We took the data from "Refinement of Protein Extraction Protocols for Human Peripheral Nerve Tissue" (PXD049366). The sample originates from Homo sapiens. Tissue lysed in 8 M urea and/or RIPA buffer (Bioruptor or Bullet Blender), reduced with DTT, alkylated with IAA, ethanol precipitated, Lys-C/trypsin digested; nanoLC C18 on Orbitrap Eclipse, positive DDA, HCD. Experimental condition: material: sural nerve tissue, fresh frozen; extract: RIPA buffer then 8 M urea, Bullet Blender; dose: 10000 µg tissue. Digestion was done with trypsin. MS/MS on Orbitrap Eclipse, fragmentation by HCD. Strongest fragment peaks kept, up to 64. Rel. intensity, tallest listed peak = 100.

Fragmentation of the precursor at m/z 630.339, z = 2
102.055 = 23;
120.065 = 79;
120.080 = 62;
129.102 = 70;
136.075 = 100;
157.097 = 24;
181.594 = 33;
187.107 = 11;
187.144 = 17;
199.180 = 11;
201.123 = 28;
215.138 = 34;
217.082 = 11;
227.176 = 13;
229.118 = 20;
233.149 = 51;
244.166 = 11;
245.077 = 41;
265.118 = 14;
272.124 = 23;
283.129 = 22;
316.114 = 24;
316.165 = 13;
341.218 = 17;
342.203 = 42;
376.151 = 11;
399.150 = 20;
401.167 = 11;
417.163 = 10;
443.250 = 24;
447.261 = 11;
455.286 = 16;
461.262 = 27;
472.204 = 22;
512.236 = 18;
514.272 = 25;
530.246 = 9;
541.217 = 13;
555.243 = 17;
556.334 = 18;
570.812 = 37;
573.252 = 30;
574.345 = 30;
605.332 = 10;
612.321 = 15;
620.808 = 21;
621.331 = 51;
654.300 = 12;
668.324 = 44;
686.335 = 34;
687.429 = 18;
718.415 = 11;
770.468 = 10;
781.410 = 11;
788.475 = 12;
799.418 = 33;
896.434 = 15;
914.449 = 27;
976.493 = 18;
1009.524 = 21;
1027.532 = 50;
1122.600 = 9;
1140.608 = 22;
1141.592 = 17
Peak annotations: 120.07 = y1, 233.15 = y2, 461.26 = y4, 574.35 = y5, 687.43 = y6, 788.48 = y7, 157.10 = b2, 272.12 = b3, 401.17 = b4, 472.20 = b5, 573.25 = b6, 686.34 = b7, 799.42 = b8, 914.45 = b9, 1027.53 = b10, 1140.61 = b11, 102.06 = y1-H2O, 215.14 = y2-H2O, 443.25 = y4-H2O, 556.33 = y5-H2O, 770.47 = y7-H2O, 555.24 = b6-H2O, 668.32 = b7-H2O, 781.41 = b8-H2O, 896.43 = b9-H2O, 1009.52 = b10-H2O, 1122.60 = b11-H2O, 129.10 = a2, 621.33 = prec-H2O++, 199.18 = int. II-CO, 201.12 = int. ID-CO, 217.08 = int. DE-CO, 227.18 = int. II, 229.12 = int. ID, 245.08 = int. DE, 316.11 = int. DEA, 342.20 = int. IID, 417.16 = int. DEAT, 455.29 = int. IIDI
Plausible peptides:
- GVDEATIIDILT | 0.99
Modified residues: none; Chemical formula: C55H94N12O21; Bonds covered: 10 of 11; Protein: Annexin A1 (ANXA1, P04083); Order not shown by the fragments: G1-V2